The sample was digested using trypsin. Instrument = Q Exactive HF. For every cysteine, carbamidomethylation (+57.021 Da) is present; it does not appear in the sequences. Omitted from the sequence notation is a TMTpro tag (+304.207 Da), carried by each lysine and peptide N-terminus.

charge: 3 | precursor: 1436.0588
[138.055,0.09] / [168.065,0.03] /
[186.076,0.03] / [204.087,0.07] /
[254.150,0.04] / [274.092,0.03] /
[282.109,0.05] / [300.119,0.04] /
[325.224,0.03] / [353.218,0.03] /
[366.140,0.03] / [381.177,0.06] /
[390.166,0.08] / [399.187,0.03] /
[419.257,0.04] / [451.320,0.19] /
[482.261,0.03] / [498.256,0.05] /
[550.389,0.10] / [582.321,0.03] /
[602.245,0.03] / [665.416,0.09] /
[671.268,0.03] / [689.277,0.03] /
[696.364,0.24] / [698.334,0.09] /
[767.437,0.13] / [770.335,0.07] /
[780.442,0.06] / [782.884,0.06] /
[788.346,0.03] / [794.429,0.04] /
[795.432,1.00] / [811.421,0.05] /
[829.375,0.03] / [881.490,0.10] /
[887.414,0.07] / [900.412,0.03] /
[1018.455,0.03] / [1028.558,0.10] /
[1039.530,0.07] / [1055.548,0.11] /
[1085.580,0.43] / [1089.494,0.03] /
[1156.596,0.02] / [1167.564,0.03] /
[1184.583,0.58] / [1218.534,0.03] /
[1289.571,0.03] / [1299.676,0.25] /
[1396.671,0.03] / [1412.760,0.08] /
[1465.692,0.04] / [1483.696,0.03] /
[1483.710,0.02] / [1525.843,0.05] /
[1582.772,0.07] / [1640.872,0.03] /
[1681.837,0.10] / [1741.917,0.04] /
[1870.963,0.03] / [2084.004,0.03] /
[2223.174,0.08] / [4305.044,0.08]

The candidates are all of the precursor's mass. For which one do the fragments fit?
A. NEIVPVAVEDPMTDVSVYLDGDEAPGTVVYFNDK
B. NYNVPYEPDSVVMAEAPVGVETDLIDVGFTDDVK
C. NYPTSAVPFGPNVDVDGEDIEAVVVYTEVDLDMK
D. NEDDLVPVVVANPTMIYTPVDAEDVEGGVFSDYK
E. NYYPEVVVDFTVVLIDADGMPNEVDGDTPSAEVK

B. Compare the matched b and y ions: 2 for A, 25 for B, 3 for C, 3 for D and 4 for E.

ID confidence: very strong, 99%
Interpreted peaks:
y1 +K	451.320
y2 +V	550.389
y3 +D	665.416
y4 +D	780.442
y5 +T	881.490
y6 +F	1028.558
y7 +G	1085.580
y9 +DV	1299.676
y10 +I	1412.760
y11 +L	1525.843
y12 +D	1640.872
y13 +T	1741.917
y14 +E	1870.963
y18	2223.174
b1 +N	419.257
b2 +Y	582.321
b3 +N	696.364
b4 +V	795.432
b6 +PY	1055.548
b7 +E	1184.583
b9 +PD	1396.671
b10 +S	1483.696
b11 +V	1582.772
b12 +V	1681.837
b16	2084.004
b7-17	1167.564
b10-18	1465.692
a4	767.437
a7	1156.596
int(PVG)	254.150
int(PDS-18)	282.109
int(PDS)	300.119
int(PVGV)	353.218
int(PYE)	390.166
int(PDSV)	399.187
int(PVGVE)	482.261
int(PDSVV)	498.256
int(PYEPD)	602.245
int(PYEPDS)	689.277